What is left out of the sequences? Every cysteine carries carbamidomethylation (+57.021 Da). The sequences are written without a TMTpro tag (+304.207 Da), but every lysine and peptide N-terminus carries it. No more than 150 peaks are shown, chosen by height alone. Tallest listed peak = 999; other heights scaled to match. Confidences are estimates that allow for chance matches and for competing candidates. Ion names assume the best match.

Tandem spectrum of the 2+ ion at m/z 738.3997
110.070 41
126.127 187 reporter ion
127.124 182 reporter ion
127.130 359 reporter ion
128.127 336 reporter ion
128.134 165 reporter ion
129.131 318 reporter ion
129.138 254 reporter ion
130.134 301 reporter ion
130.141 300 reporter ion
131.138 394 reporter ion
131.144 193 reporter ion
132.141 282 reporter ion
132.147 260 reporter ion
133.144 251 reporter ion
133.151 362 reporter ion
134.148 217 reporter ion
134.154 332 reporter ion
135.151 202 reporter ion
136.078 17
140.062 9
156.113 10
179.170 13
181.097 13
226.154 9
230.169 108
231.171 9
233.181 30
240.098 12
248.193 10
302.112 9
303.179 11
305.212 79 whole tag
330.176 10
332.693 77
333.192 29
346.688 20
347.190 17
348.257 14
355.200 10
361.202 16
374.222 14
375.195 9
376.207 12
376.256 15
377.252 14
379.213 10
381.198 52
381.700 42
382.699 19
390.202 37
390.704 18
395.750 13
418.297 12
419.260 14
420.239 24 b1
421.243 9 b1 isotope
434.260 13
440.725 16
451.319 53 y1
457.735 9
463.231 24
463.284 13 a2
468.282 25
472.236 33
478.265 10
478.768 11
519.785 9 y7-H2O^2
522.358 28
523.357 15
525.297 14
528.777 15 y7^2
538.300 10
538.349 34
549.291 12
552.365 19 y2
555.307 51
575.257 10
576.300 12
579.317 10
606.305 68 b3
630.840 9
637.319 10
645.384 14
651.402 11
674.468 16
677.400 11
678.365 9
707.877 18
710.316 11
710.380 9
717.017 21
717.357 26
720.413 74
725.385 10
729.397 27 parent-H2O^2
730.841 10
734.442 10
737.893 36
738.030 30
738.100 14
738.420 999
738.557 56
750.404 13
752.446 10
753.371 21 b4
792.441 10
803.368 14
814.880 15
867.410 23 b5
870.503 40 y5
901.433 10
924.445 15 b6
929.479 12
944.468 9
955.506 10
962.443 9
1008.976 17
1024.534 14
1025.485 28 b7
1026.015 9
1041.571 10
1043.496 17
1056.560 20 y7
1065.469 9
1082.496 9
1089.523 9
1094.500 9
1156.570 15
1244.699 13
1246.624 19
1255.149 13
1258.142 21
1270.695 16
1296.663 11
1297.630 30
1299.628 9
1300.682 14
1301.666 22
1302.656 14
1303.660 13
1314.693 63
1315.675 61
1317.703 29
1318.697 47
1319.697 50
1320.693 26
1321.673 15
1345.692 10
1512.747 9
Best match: DADFNGTK (prob. 99%)
Error: -4.4 ppm | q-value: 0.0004 | Source protein: Myosin-11 (MYH11, P35749) | Residues: 1962-1969 | Organism: Homo sapiens | Order not fixed by the main ion series: A2-D3

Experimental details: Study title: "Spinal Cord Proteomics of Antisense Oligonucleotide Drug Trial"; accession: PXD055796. Organism of origin: Homo sapiens. Sample conditions: run type: fraction series; material: spinal cord tissue; extract: high-pH reversed-phase peptide fraction; fraction: 62. Peptides were produced with trypsin as the protease. The measurements used Orbitrap Astral as the mass spectrometer and HCD for fragmentation.